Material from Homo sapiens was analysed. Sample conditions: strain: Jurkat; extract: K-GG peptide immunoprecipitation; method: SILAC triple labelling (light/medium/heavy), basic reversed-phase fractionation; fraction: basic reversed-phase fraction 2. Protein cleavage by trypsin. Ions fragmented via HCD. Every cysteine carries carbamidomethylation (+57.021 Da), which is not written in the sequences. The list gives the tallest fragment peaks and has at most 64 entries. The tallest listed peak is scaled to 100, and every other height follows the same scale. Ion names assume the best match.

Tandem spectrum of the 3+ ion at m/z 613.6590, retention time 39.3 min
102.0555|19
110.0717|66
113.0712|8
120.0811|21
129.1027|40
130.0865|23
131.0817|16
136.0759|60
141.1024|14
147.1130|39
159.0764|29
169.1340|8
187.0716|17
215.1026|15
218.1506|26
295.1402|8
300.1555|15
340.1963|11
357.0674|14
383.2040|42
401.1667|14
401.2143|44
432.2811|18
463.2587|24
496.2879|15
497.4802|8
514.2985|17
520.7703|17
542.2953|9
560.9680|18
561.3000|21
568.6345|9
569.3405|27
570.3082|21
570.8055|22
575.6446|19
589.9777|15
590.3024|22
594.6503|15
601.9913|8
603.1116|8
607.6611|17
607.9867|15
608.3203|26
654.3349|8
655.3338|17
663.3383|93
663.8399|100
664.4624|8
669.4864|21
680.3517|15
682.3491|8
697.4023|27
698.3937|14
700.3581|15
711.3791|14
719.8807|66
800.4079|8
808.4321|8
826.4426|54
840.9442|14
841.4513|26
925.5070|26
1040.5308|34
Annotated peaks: 147.1130: y1 +K, 218.1506: y2 +A, 432.2811: y4 +TL, 569.3405: y5 +H, 697.4023: y6 +Q, 826.4426: y7 +E, 925.5070: y8 +V, 463.2587: y8++, 1040.5308: y9 +D, 520.7703: y9++, 570.3082: y10++ +V, 663.3383: y12++ +GE, 129.1027: y1-H2O, 130.0865: y1-NH3, 340.1963: y6-H2O++, 808.4321: y7-H2O, 561.3000: y10-H2O++, 654.3349: y12-H2O++, 607.6611: prec-H2O+++, 607.9867: prec-NH3+++, 401.1667: internal GEVD, 102.0555: immonium E, 110.0717: immonium H, 570.8055: y10++ 13C, 608.3203: prec-NH3+++ 13C, 663.8399: y12++ 13C
Possible peptides:
- RASKAGEVDVEQHTLAK: 0.99
Modified residues: none; Chemical formula: C77H131N25O27; Calculated monoisotopic mass: 1837.9646 Da; Intensity explained: 53%; Bond coverage: 10 of 16; Source protein: G2/mitotic-specific cyclin-B2 (CCNB2, O95067); Protein positions: 272-288; Precursor neutral mass: 1837.955 Da; Residues whose order the peaks leave open: R1-A5, G6-E7, T14-L15